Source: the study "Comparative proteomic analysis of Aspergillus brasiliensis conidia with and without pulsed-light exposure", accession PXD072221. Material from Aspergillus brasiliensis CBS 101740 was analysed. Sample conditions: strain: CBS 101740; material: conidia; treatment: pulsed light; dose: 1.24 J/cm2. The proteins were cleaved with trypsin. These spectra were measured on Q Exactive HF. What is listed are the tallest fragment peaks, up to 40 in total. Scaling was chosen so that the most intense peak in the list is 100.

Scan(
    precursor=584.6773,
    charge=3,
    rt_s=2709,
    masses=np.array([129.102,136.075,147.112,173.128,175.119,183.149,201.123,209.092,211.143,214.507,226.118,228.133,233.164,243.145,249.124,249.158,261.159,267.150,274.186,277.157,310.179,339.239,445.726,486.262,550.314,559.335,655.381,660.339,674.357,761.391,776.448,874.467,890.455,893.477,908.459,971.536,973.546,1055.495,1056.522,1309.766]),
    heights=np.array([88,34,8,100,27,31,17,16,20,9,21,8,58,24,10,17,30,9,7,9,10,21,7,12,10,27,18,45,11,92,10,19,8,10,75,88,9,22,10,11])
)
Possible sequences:
1. SINKPLKPLSDWVVR | 0.99
Mods: none
Chemical formula: C81H134N22O21
Matched intensity: 52%
Backbone bonds with an ion: 10 of 14
Measured neutral mass: 1751.010 Da
Peptide ends: one end was not made by the enzyme
Peak labels: a2 (173.128); y1 (175.119); int. PL-CO (183.149); b2 (201.123); int. PL (211.143); int. IN (228.133); int. NK (243.145); y2 (274.186); int. KPL (339.239); y8++ (486.262); y9++ (550.314); y4 (559.335); y11++ (655.381); y5 (674.357); y6 (761.391); y13++ (776.448); y7 (874.467); y8 (971.536); y11 (1309.766)